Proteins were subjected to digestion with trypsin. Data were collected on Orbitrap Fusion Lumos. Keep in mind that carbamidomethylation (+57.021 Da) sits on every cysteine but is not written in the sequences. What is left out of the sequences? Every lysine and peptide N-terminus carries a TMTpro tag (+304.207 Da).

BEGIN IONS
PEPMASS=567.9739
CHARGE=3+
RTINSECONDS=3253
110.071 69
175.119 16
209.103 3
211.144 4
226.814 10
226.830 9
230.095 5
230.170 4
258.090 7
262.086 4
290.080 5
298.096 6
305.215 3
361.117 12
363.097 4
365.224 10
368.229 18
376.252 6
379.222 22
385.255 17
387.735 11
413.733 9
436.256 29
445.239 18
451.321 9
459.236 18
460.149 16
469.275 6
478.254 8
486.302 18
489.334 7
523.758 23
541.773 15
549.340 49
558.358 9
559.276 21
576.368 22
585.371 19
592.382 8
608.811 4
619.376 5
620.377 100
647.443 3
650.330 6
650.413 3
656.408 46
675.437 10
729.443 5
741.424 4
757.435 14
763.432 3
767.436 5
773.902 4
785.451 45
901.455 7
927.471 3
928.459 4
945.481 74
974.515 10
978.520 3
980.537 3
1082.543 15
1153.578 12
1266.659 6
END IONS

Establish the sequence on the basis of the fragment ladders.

The precursor sits at m/z 567.9739 with charge 3+, so the neutral mass is 1700.900 Da.

y-ion series, C-terminus onward, starting at 19.018 (water plus a proton):
y1 175.119: +156.101 = R
y3 385.255: +210.136 = tentatively L/I + P, order unknown
y4 486.302: +101.047 = T
y5 585.371: +99.069 = V
y6 656.408: +71.037 = A
y7 785.451: +129.043 = E
y8 945.481: +160.030 = C(+57.02)
y9 1082.543: +137.062 = H
y10 1153.578: +71.035 = A
y11 1266.659: +113.081 = L/I
Beyond the last y ion, up to the whole peptide (MH+): 435.25 = M with the terminal +304.21

The b ions, taken from the N-terminus, build up from a proton (1.007):
b1 436.256: +435.249 = M with the terminal +304.21
b2 549.340: +113.084 = L/I
b3 620.377: +71.037 = A
b4 757.435: +137.058 = H

Result: MLAHCEAVT[210.136 Da]R, incomplete where a mass is shown. Mass does not tell L from I, so L stands for either.

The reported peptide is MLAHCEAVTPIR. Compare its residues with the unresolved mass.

210.136 = PI (calculated 210.137)
Whole peptide: calculated 1700.903 Da, measured 1700.900.

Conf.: 0.99
Peak assignments:
- y1, 175.119
- y3, 385.255
- y4, 486.302
- y5, 585.371
- y6, 656.408
- y7, 785.451
- y8, 945.481
- y9, 1082.543
- y9^2, 541.773
- y10, 1153.578
- y11, 1266.659
- b1, 436.256
- b2, 549.340
- b3, 620.377
- b4, 757.435
- b4^2, 379.222
- b5^2, 459.236
- b6^2, 523.758
- b7^2, 559.276
- b8^2, 608.811
- y3-NH3, 368.229
- y4-NH3, 469.275
- y7-H2O, 767.436
- y8-H2O, 927.471
- y8-NH3, 928.459
- b9-H2O^2, 650.330
- a3, 592.382
- a4, 729.443
- int. AH, 209.103
- int. PI, 211.144
- int. CE-CO, 262.086
- int. CE, 290.080
- int. HC, 298.096
- int. CEA, 361.117
- imm. H, 110.071
- intact tag, 305.215